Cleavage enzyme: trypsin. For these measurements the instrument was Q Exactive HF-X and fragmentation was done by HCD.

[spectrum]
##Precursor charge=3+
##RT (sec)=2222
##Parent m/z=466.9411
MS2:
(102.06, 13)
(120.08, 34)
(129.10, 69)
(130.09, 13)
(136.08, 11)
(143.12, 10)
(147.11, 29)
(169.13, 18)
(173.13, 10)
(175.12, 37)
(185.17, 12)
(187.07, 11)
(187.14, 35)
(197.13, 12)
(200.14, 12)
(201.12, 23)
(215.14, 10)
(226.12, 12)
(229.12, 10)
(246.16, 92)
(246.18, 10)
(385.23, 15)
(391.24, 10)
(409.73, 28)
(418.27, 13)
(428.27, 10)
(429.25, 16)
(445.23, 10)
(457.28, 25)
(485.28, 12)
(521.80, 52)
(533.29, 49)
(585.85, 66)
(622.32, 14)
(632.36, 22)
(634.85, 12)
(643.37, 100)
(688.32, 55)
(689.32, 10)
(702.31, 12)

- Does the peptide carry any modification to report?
  No reportable modification.

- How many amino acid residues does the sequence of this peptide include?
  It has 11 residues.

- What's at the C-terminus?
  Arginine (R)

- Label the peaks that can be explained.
  102.06 imm(E) | 175.12 y1+ | 201.12 a2+ | 229.12 b2+ | 429.25 y10+++ | 457.28 y7++ | 521.80 y8++ | 585.85 y9++ | 634.85 y10-NH3++ | 643.37 y10++

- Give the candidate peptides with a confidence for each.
  IDKELINRIER
Confidence: very high